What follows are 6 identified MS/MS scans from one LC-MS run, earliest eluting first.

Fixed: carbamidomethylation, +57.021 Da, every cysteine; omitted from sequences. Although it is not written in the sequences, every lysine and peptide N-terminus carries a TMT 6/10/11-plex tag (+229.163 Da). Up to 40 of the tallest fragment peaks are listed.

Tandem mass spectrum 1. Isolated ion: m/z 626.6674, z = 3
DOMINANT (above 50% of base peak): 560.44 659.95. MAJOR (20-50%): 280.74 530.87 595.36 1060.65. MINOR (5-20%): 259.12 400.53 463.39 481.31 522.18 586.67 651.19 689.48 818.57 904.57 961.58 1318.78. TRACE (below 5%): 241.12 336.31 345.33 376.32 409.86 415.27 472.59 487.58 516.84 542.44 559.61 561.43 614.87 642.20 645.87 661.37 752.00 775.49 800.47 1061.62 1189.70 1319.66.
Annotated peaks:
| m/z | ion |
|---|---|
| 376.32 | y1 +K |
| 463.39 | y2 +S |
| 560.44 | y3 +P |
| 280.74 | y3 2+ |
| 689.48 | y4 +E |
| 345.33 | y4 2+ |
| 818.57 | y5 +E |
| 409.86 | y5 2+ |
| 400.53 | b2 +GI |
| 661.37 | b5 +SSS |
| 775.49 | b6 +N |
| 904.57 | b7 +E |
| 961.58 | b8 +G |
| 481.31 | b8 2+ |
| 1060.65 | b9 +V |
| 530.87 | b9 2+ |
| 1189.70 | b10 +E |
| 595.36 | b10 2+ |
| 1318.78 | b11 +E |
| 659.95 | b11 2+ |
| 651.19 | b11-H2O 2+ |
| 561.43 | y3 isotope |
| 1061.62 | b9 isotope |
| 1319.66 | b11 isotope |
Peptide call: GISSSNEGVEEPSK
Estimated probability: 0.99
PTMs: only the fixed ones
Mass error: +1.1 ppm
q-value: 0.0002
Precursor neutral mass: 1876.980 Da
Stretches of unproven order: G1-I2

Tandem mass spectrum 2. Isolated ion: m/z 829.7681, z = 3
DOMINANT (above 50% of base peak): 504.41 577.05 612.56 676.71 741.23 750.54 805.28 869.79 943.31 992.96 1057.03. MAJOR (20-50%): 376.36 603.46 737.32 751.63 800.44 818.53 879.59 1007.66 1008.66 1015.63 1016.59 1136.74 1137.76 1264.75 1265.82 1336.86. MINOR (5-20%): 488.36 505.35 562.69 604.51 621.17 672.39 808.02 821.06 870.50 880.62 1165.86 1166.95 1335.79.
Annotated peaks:
| m/z | ion |
|---|---|
| 376.36 | y1 +K |
| 504.41 | y2 +Q |
| 603.46 | y3 +V |
| 750.54 | y4 +F |
| 879.59 | y5 +E |
| 1007.66 | y6 +Q |
| 1136.74 | y7 +E |
| 1264.75 | y8 +Q |
| 1335.79 | y9 +A |
| 737.32 | y10 2+ +H |
| 488.36 | b2 +EE |
| 672.39 | b4 +LA |
| 800.44 | b5 +Q |
| 1015.63 | b7 +SQ |
| 577.05 | b8 2+ +H |
| 612.56 | b9 2+ +A |
| 676.71 | b10 2+ +Q |
| 741.23 | b11 2+ +E |
| 805.28 | b12 2+ +Q |
| 869.79 | b13 2+ +E |
| 943.31 | b14 2+ +F |
| 992.96 | b15 2+ +V |
| 870.50 | b6-NH3 |
| 505.35 | y2 isotope |
| 604.51 | y3 isotope |
| 751.63 | y4 isotope |
| 880.62 | y5 isotope |
| 1008.66 | y6 isotope |
| 1016.59 | b7 isotope |
| 1137.76 | y7 isotope |
| 1265.82 | y8 isotope |
Peptide call: EELAQSQHAQEQEFVQK
Estimated probability: 0.99
PTMs: only the fixed ones
Mass error: +0.7 ppm
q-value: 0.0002
Precursor neutral mass: 2486.282 Da
Stretches of unproven order: E1-E2, L3-A4, S6-Q7

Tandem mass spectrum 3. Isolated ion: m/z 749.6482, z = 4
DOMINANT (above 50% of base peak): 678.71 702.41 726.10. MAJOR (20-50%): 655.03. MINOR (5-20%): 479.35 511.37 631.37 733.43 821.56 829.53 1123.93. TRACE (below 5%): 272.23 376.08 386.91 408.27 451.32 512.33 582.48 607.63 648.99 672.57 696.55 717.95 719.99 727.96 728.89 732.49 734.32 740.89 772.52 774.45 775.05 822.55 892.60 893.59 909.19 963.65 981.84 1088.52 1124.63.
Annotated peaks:
| m/z | ion |
|---|---|
| 272.23 | y2 +PR |
| 511.37 | y5 +PAA |
| 582.48 | y6 +A |
| 821.56 | y9 +APA |
| 892.60 | y10 +A |
| 963.65 | y11 +A |
| 772.52 | b5 |
| 774.45 | b13 2+ |
| 981.84 | b19 2+ |
| 1123.93 | b23 2+ |
| 732.49 | y8-H2O |
| 733.43 | y8-NH3 |
| 512.33 | y5 isotope |
| 734.32 | y8-NH3 isotope |
| 822.55 | y9 isotope |
| 893.59 | y10 isotope |
Peptide call: FPAQVPSAHQPSASGGAAAAAAAPAAPAAPR
Estimated probability: 0.90
PTMs: only the fixed ones
Mass error: +0.3 ppm
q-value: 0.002
Precursor neutral mass: 2994.564 Da
Stretches of unproven order: F1-V5, P6-A13, S14-A19, P24-A25, P27-A29, P30-R31

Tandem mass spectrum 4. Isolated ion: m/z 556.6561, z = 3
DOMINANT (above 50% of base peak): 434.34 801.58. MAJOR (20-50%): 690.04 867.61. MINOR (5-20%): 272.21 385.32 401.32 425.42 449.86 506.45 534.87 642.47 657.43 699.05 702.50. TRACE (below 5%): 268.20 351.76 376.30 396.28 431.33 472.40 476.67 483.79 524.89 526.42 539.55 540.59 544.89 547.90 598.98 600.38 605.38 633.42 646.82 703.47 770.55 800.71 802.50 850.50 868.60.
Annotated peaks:
| m/z | ion |
|---|---|
| 272.21 | y2 +PR |
| 385.32 | y3 +I |
| 472.40 | y4 +S |
| 600.38 | y5 +Q |
| 657.43 | y6 +G |
| 770.55 | y7 +L |
| 867.61 | y8 +P |
| 434.34 | y8 2+ |
| 483.79 | y9 2+ +V |
| 702.50 | b4 |
| 801.58 | b5 +V |
| 401.32 | b5 2+ |
| 449.86 | b6 2+ +P |
| 506.45 | b7 2+ +L |
| 534.87 | b8 2+ +G |
| 598.98 | b9 2+ +Q |
| 642.47 | b10 2+ +S |
| 699.05 | b11 2+ +I |
| 425.42 | y8-H2O 2+ |
| 633.42 | b10-H2O 2+ |
| 690.04 | b11-H2O 2+ |
| 703.47 | b4 isotope |
| 802.50 | b5 isotope |
| 868.60 | y8 isotope |
Peptide call: LTEEVPLGQSIPR
Estimated probability: 0.99
PTMs: only the fixed ones
Mass error: +0.5 ppm
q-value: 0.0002
Precursor neutral mass: 1666.946 Da
Stretches of unproven order: L1-E4, P12-R13

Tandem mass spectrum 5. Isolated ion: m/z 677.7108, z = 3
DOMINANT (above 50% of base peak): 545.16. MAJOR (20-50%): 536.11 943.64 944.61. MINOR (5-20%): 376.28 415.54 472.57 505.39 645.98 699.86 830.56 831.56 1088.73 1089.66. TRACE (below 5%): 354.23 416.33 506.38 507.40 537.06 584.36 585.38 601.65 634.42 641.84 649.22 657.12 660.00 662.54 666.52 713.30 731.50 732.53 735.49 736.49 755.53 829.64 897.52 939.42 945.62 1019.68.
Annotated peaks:
| m/z | ion |
|---|---|
| 376.28 | y1 +K |
| 505.39 | y2 +E |
| 634.42 | y3 +E |
| 735.49 | y4 +T |
| 1088.73 | y7 +PQQ |
| 545.16 | y7 2+ |
| 601.65 | y8 2+ +I |
| 731.50 | b4 |
| 830.56 | b5 +V |
| 943.64 | b6 +I |
| 472.57 | b6 2+ |
| 536.11 | y7-H2O 2+ |
| 506.38 | y2 isotope |
| 736.49 | y4 isotope |
Peptide call: WSVEVIPQQTEEK
Estimated probability: 0.99
PTMs: only the fixed ones
Mass error: +0.8 ppm
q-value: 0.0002
Precursor neutral mass: 2030.111 Da
Stretches of unproven order: W1-E4, P7-Q9

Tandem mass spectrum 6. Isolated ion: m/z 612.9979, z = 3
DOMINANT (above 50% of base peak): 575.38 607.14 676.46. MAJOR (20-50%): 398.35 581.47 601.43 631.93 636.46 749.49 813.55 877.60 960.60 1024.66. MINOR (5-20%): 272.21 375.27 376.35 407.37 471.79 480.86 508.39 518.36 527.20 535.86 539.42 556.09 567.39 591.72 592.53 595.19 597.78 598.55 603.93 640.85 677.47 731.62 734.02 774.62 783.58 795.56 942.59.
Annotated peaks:
| m/z | ion |
|---|---|
| 272.21 | y2 +PR |
| 518.36 | y4 +FV |
| 575.38 | y5 +G |
| 676.46 | y6 +T |
| 813.55 | y7 +H |
| 407.37 | y7 2+ |
| 960.60 | y8 +F |
| 480.86 | y8 2+ |
| 601.43 | y10 2+ +IQ |
| 508.39 | b2 +MF |
| 636.46 | b3 +Q |
| 749.49 | b4 +I |
| 375.27 | b4 2+ |
| 877.60 | b5 +Q |
| 1024.66 | b6 +F |
| 581.47 | b7 2+ +H |
| 631.93 | b8 2+ +T |
| 734.02 | b10 2+ +GF |
| 783.58 | b11 2+ +V |
| 795.56 | y7-H2O |
| 398.35 | y7-H2O 2+ |
| 942.59 | y8-H2O |
| 535.86 | y9-H2O 2+ |
| 592.53 | y10-H2O 2+ |
| 731.62 | b4-H2O |
| 774.62 | b11-H2O 2+ |
| 607.14 | prec-H2O 3+ |
| 677.47 | y6 isotope |
Peptide call: MFQIQFHTGFVPR
Estimated probability: 0.99
PTMs: only the fixed ones
Mass error: +0.6 ppm
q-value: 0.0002
Precursor neutral mass: 1835.972 Da
Stretches of unproven order: M1-F2, P12-R13

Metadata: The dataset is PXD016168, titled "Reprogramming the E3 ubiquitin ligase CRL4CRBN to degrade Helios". The sample was prepared from Homo sapiens. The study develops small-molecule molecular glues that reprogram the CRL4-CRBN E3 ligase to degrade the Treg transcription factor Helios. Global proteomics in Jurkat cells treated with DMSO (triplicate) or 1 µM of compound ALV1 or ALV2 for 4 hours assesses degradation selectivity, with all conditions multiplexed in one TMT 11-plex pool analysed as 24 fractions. Sample details: run type: fraction series; strain: Jurkat; material: cells; health: T-cell acute lymphoblastic leukemia cell line; time: 4 hours; tmt channels: vehicle (DMSO) x3, ALV1 1 µM, ALV2 1 µM; fraction: 18. Proteins were proteolysed with trypsin. MS/MS on Orbitrap Fusion Lumos, fragmentation by CID. Expect fragment mass errors of up to 0.5 m/z.